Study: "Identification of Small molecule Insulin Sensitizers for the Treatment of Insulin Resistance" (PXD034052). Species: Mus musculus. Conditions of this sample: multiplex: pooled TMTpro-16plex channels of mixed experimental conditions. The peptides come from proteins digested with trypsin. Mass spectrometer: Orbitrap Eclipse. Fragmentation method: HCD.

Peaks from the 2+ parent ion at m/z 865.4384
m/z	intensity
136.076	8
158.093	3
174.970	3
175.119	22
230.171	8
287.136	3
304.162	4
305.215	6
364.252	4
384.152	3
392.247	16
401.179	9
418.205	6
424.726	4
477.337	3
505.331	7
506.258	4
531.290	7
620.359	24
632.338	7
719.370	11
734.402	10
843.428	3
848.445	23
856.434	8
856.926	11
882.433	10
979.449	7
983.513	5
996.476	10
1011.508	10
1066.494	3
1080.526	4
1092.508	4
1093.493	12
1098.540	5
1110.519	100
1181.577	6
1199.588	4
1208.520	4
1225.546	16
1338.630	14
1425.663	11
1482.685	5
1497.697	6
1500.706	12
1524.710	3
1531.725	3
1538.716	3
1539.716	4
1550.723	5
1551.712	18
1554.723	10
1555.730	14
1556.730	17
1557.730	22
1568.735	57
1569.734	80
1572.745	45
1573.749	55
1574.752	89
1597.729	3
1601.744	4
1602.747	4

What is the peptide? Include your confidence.
(tmtpro)-SLDNNYSTLNER, confident

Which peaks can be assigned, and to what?
y1 = 175.119 | y2 = 304.162 | y3 = 418.205 | y4 = 531.290 | y5 = 632.338 | y6 = 719.370 | y7 = 882.433 | y8 = 996.476 | y9 = 1110.519 | y10 = 1225.546 | y11 = 1338.630 | b1 = 392.247 | b2 = 505.331 | b3 = 620.359 | b4 = 734.402 | b5 = 848.445 | b6 = 1011.508 | b7 = 1098.540 | b8 = 1199.588 | y1-NH3 = 158.093 | y2-NH3 = 287.136 | y3-NH3 = 401.179 | y8-NH3 = 979.449 | y9-H2O = 1092.508 | y9-NH3 = 1093.493 | y10-NH3 = 1208.520 | b7-H2O = 1080.526 | b8-H2O = 1181.577 | a1 = 364.252 | a2 = 477.337 | a6 = 983.513 | precursor-H2O++ = 856.434 | precursor-NH3++ = 856.926 | Y immonium = 136.076 | tag ion = 305.215

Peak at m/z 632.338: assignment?
m/z 632.338 is assigned as y5, that is, the last 5 residues (TLNER), charge 1+.

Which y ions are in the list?
y1, y2, y3, y4, y5, y6, y7, y8, y9, y10 and y11.

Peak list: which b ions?
b1, b2, b3, b4, b5, b6, b7 and b8.

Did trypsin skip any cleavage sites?
No.